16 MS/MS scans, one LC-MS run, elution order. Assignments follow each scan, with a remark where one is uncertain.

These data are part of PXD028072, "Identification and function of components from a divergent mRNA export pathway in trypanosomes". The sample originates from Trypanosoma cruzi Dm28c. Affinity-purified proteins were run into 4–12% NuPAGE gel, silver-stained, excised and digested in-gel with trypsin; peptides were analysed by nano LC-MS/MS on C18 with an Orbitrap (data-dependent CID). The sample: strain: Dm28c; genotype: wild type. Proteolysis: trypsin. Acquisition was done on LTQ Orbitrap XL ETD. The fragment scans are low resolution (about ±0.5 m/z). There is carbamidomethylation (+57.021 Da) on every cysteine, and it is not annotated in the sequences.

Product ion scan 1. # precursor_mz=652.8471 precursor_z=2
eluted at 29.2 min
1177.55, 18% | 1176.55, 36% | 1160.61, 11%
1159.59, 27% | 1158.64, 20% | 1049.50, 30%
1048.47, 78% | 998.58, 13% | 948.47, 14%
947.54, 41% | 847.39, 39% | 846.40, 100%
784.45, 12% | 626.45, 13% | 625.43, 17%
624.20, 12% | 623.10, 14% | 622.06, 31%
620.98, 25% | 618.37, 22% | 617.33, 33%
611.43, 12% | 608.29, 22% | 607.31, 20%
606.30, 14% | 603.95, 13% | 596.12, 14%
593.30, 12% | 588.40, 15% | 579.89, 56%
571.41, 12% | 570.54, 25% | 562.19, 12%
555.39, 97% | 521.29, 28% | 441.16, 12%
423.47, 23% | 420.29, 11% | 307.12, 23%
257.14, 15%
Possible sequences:
#1 KQTTPVETLCK - firm, 99%
Order taken from the database: P5-E7
Identified fragments: {"257.14": "b2", "307.12": "y2", "420.29": "y3", "441.16": "b4-H2O", "521.29": "y4", "579.89": "b10++ or y10-H2O++", "784.45": "b7", "846.40": "y7", "847.39": "y7 M+1", "947.54": "y8", "948.47": "y8 M+1", "998.58": "b9", "1048.47": "y9", "1049.50": "y9 M+1", "1158.64": "b10", "1159.59": "y10-NH3", "1160.61": "y10-NH3 M+1", "1176.55": "y10", "1177.55": "y10 M+1"}

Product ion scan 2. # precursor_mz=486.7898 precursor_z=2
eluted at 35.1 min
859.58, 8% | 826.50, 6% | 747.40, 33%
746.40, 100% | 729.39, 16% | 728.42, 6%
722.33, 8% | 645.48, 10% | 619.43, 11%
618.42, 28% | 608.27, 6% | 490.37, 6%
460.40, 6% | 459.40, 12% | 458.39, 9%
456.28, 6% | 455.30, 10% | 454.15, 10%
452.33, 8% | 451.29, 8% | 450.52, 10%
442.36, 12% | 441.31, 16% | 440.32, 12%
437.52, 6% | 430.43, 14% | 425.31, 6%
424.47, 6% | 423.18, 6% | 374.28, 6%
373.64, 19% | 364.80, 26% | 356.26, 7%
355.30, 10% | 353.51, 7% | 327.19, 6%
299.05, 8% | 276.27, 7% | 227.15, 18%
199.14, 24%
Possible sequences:
#1 LLQQTLEK - firm, 99%
Order taken from the database: T5-L6
Identified fragments: {"199.14": "a2", "227.15": "b2", "276.27": "y2", "327.19": "a3", "355.30": "b3", "364.80": "y6-H2O++", "430.43": "y7++", "455.30": "a4", "490.37": "y4", "618.42": "y5", "619.43": "y5 M+1", "728.42": "y6-H2O", "729.39": "y6-NH3", "746.40": "y6", "747.40": "y6 M+1", "826.50": "b7", "859.58": "y7"}

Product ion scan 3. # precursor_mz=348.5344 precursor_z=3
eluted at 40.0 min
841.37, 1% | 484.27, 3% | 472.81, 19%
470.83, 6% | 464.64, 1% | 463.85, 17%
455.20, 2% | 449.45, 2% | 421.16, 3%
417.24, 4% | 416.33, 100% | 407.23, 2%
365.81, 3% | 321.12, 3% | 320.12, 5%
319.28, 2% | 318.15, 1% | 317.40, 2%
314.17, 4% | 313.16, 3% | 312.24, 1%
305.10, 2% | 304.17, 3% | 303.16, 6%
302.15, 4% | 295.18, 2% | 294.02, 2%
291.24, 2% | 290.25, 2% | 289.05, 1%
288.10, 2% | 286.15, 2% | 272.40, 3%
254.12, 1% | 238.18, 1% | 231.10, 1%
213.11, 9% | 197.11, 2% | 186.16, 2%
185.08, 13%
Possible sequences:
#1 VLTGELHFK - firm, 98%
Order taken from the database: G4-F8
Identified fragments: {"185.08": "a2", "213.11": "b2", "314.17": "b3", "365.81": "y6++", "407.23": "y7-H2O++", "416.33": "y7++", "449.45": "b8++", "463.85": "y8-H2O++", "472.81": "y8++"}

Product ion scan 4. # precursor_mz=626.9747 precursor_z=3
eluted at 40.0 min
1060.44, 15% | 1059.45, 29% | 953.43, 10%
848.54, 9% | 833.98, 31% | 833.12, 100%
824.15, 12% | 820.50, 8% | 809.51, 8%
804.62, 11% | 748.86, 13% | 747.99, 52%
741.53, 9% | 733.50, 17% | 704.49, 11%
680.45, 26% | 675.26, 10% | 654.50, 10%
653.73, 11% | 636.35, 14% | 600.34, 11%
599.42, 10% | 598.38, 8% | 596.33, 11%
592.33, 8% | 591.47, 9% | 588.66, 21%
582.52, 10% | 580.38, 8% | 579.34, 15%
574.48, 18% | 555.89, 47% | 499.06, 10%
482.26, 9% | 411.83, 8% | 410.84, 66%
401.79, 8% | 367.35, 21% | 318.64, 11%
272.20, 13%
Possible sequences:
#1 DVGLSTHFSDSPGPHVAR - firm, 99%
Order taken from the database: H7-D10, H15-R18
Identified fragments: {"272.20": "b3", "410.84": "y8++", "482.26": "y4", "499.06": "y14+++", "555.89": "y16+++", "579.34": "y5", "588.66": "y17+++", "636.35": "y6", "653.73": "y12++", "704.49": "y13++", "733.50": "y7", "747.99": "y14++", "804.62": "y15++", "820.50": "y8", "833.12": "y16++", "1059.45": "b10", "1060.44": "b10 M+1"}

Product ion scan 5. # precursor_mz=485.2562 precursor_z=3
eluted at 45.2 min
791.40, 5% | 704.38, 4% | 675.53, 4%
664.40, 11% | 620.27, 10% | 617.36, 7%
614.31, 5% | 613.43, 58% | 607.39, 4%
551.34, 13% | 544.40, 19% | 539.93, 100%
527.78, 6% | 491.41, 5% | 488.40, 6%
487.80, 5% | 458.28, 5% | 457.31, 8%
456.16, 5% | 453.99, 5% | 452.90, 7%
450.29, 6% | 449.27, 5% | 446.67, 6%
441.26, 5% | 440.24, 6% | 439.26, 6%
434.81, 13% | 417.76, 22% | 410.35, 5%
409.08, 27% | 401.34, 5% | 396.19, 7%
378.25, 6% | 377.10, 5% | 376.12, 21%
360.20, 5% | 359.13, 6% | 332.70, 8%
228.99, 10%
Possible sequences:
#1 NNFPIGTDVHALR - good, 90%
Order taken from the database: G6-R13
Identified fragments: {"228.99": "b2", "376.12": "b3", "377.10": "b3 M+1", "434.81": "y8++", "456.16": "b4-NH3", "491.41": "y9++", "539.93": "y10++", "613.43": "y11++"}

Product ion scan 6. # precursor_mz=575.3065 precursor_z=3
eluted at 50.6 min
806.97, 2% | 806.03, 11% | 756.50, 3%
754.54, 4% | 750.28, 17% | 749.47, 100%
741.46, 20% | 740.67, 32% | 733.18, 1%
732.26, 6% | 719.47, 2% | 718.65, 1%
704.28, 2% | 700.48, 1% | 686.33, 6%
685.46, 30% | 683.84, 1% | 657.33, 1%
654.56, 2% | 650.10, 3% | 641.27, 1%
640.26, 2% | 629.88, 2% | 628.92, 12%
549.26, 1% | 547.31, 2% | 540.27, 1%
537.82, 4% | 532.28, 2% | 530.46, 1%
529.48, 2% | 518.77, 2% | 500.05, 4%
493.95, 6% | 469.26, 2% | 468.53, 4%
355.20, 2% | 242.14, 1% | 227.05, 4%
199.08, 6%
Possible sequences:
#1 IIQLMNEELNEHLK - firm, 99%
Order taken from the database: M5-K14
Identified fragments: {"227.05": "b2", "355.20": "b3", "500.05": "y12+++", "537.82": "y13+++", "628.92": "y10++", "685.46": "y11++", "740.67": "y12-H2O++ or y12-NH3++", "749.47": "y12++", "806.03": "y13++"}

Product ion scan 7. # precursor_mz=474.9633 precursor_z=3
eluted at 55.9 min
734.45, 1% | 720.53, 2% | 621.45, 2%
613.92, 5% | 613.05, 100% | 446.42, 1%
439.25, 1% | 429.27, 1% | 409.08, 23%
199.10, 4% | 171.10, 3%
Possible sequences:
#1 VVPEIMIPLVGKK - tentative, 60%
#2 none of these - tentative, 40%
Identified fragments: {"171.10": "a2", "199.10": "b2", "409.08": "y11+++", "613.05": "y11++"}

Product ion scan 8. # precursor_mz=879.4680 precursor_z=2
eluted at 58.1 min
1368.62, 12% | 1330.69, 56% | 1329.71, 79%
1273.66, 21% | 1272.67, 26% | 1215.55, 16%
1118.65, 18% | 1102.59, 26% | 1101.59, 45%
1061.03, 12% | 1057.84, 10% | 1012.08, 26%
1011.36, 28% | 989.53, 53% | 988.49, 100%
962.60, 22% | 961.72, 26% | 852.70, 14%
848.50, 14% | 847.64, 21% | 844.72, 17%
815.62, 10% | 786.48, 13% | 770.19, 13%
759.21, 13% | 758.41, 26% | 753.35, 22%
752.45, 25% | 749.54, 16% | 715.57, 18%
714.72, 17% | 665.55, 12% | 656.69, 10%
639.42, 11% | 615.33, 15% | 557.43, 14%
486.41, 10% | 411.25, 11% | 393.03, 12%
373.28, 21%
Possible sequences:
#1 ELSVGGNLDSNDALILK - firm, 99%
Order taken from the database: E1-L2, S3-V4, D9-S10, N11-D12, I15-K17
Identified fragments: {"373.28": "y3", "411.25": "b4-H2O", "486.41": "y4", "557.43": "y5", "639.42": "b7-H2O", "665.55": "y13++", "749.54": "y15-H2O++", "752.45": "b8-H2O", "758.41": "y15++", "786.48": "y7", "988.49": "y9", "989.53": "y9 M+1", "1101.59": "y10", "1102.59": "y10 M+1", "1215.55": "y11", "1272.67": "y12", "1273.66": "y12 M+1", "1329.71": "y13", "1330.69": "y13 M+1", "1368.62": "b14-NH3"}

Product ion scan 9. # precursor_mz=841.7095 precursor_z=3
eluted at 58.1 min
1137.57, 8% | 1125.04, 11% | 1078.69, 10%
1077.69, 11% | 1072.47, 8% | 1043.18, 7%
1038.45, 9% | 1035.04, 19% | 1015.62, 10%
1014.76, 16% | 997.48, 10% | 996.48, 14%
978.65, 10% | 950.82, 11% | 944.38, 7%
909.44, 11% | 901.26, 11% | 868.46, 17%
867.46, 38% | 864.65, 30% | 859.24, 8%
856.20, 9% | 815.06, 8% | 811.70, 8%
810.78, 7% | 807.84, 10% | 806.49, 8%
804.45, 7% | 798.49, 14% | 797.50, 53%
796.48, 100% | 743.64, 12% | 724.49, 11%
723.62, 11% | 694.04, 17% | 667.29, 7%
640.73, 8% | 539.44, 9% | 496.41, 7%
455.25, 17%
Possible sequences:
#1 KPDDWDDAEDGPWEAPMIPNPK - good, 90%
Order taken from the database: K1-E9, D10-G11, P12-W13, P16-M17, P19-K22
Identified fragments: {"455.25": "y4", "640.73": "y11++", "796.48": "y7", "797.50": "y7 M+1", "864.65": "b15++", "867.46": "y8", "868.46": "y8 M+1", "978.65": "b17++", "996.48": "y9", "997.48": "y9 M+1", "1072.47": "b9"}

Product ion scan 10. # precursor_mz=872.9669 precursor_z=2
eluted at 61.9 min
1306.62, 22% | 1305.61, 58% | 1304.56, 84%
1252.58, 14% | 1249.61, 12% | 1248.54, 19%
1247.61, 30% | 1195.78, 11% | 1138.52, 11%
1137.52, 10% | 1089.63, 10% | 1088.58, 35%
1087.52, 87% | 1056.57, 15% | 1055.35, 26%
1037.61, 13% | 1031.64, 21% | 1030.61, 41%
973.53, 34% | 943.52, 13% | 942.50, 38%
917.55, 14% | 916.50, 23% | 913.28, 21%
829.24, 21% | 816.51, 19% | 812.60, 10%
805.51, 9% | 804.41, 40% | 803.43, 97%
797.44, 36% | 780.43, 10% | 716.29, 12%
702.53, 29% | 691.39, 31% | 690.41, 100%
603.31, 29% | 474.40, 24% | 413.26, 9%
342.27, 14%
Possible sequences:
#1 ILDVGCGGGILSESLVR - firm, 99%
Order taken from the database: L2-D3, S14-R17
Identified fragments: {"342.27": "b3", "413.26": "a4", "474.40": "y4", "603.31": "y5", "690.41": "y6", "691.39": "y6 M+1", "702.53": "y14++", "803.43": "y7", "804.41": "y7 M+1", "816.51": "y16++", "829.24": "b9", "916.50": "y8", "917.55": "y8 M+1", "942.50": "b10", "943.52": "b10 M+1", "973.53": "y9", "1030.61": "y10", "1031.64": "y10 M+1", "1037.61": "b11-H2O", "1055.35": "b11", "1087.52": "y11", "1088.58": "y11 M+1", "1247.61": "y12", "1248.54": "y12 M+1", "1304.56": "y13", "1305.61": "y13 M+1"}

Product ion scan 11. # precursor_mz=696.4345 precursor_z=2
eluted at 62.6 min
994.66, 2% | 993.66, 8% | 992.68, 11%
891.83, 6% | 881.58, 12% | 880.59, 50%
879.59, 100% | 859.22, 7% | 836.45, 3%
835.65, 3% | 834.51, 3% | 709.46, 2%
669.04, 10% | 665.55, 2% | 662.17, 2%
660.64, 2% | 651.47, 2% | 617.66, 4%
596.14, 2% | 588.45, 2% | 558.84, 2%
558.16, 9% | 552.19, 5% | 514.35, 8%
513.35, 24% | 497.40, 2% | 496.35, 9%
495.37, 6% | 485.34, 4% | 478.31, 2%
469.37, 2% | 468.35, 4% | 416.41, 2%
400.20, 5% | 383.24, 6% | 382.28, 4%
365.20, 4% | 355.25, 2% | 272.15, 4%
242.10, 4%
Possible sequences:
#1 SALQLPVPAVGLVK - good, 90%
Order taken from the database: S1-L3, P6-V7, P8-V10, G11-K14
Identified fragments: {"272.15": "b3", "382.28": "b4-H2O", "383.24": "b4-NH3", "400.20": "b4", "416.41": "y4", "485.34": "a5", "495.37": "b5-H2O", "496.35": "b5-NH3", "513.35": "b5", "514.35": "b5 M+1", "709.46": "b7", "879.59": "y9", "880.59": "y9 M+1", "992.68": "y10", "993.66": "y10 M+1"}

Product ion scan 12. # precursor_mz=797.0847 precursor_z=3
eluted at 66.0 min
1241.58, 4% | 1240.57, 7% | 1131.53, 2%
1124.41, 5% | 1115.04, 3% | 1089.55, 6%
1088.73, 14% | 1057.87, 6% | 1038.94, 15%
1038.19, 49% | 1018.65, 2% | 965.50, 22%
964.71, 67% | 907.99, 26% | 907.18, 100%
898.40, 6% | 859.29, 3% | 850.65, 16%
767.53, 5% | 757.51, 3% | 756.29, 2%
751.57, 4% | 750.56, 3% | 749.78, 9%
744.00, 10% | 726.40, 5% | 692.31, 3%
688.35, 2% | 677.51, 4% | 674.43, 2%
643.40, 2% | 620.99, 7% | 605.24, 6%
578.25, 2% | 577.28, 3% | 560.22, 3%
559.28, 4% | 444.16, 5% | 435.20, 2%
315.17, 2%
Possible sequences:
#1 AAATFDPTNFLPEGAVLLNDGKK - good, 90%
Order taken from the database: P7-F10, P12-E13, G14-K23
Identified fragments: {"315.17": "b4", "559.28": "b6-H2O", "577.28": "b6", "605.24": "y17+++", "620.99": "y12++", "677.51": "y13++", "688.35": "b13++", "749.78": "y21+++", "907.18": "y17++", "964.71": "y18++", "1038.19": "y19++", "1088.73": "y20++", "1115.04": "y21-H2O++", "1124.41": "y21++", "1131.53": "b11-H2O", "1240.57": "y12", "1241.58": "y12 M+1"}

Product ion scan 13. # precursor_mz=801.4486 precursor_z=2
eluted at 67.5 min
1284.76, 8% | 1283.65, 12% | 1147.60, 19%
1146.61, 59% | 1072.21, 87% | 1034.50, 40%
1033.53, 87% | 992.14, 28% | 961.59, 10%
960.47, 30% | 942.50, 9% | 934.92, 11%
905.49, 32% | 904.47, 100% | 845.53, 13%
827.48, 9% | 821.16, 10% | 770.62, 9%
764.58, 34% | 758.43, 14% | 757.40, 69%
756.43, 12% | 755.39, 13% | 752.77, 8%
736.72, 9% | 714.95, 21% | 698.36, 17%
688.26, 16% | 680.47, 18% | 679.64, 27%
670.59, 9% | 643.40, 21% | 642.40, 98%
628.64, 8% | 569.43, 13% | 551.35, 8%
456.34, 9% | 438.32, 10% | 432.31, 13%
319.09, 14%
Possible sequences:
#1 LLTQLEFDPLLGSR - tentative, 50%
#2 LITQLEFDPLLGSR - tentative, 50%
These differ only by I and L, which have the same mass.
Identified fragments (first sequence): {"319.09": "y3", "432.31": "y4", "438.32": "b4-H2O", "456.34": "b4", "551.35": "b5-H2O", "569.43": "b5", "642.40": "y6", "643.40": "y6 M+1", "688.26": "y12++", "698.36": "b6", "757.40": "y7", "758.43": "y7 M+1", "827.48": "b7-H2O", "845.53": "b7", "904.47": "y8", "905.49": "y8 M+1", "942.50": "b8-H2O", "960.47": "b8", "961.59": "b8 M+1", "1033.53": "y9", "1034.50": "y9 M+1", "1146.61": "y10", "1147.60": "y10 M+1", "1283.65": "b11", "1284.76": "b11 M+1"}

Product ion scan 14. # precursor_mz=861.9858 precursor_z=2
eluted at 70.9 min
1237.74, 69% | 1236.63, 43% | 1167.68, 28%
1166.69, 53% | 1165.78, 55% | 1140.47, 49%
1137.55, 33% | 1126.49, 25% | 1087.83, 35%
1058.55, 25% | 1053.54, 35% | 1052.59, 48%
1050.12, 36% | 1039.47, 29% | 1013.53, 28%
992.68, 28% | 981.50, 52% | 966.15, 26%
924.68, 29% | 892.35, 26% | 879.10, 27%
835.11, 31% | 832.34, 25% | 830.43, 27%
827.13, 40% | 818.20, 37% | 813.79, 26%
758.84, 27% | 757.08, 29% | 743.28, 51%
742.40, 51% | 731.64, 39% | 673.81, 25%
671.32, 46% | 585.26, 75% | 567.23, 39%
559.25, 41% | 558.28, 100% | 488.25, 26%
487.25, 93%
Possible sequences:
#1 LAEAVVDAVLAIAPADGK - good, 90%
Order taken from the database: L1-V6, D7-L10, P14-K18
Identified fragments: {"487.25": "y5", "488.25": "y5 M+1", "558.28": "y6", "559.25": "y6 M+1", "671.32": "y7", "742.40": "y8", "981.50": "b10", "1052.59": "b11", "1053.54": "b11 M+1", "1140.47": "y12", "1165.78": "b12", "1236.63": "b13"}

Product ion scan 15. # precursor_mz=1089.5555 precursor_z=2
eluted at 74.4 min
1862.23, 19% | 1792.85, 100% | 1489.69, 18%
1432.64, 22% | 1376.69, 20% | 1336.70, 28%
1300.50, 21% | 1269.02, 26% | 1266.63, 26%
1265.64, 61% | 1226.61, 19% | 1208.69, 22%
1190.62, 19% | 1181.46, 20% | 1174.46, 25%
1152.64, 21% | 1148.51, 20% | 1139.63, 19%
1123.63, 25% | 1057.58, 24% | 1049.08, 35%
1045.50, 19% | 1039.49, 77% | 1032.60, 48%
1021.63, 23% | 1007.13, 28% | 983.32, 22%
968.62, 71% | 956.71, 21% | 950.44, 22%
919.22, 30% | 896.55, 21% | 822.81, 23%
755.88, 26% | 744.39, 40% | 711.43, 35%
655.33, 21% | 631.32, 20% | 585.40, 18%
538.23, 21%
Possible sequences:
#1 NPSSPEVMALLAETTVLYDK - good, 90%
Order taken from the database: P2-S4, P5-V7, E13-V16, L17-K20
Identified fragments: {"538.23": "y4", "711.43": "b7", "950.44": "y8-H2O", "968.62": "y8", "1032.60": "y19++", "1039.49": "y9", "1139.63": "b11", "1152.64": "y10", "1265.64": "y11", "1266.63": "y11 M+1", "1336.70": "y12", "1792.85": "y16"}

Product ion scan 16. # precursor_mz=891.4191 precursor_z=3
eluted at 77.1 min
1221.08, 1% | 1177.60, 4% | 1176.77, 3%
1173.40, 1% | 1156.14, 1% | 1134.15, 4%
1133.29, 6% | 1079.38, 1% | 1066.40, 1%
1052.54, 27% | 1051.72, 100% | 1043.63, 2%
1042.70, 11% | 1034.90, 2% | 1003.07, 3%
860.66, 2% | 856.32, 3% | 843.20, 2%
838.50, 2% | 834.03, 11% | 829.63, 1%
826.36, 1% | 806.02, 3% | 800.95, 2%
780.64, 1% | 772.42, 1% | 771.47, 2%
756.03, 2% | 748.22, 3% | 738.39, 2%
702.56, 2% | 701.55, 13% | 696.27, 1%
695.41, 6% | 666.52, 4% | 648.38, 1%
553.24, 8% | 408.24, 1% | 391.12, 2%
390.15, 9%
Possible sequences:
#1 (+42.01)-MFSYPPFSLTKPMYDTDTYIGR - good, 90%
Order taken from the database: P6-K11, P12-R22
Identified fragments: {"390.15": "b3-H2O", "391.12": "b3-H2O M+1", "553.24": "b4-H2O", "666.52": "y11++", "701.55": "y18+++", "834.03": "y21+++", "1003.07": "y17++", "1042.70": "y18-H2O++", "1051.72": "y18++", "1133.29": "y19++", "1176.77": "y20++"}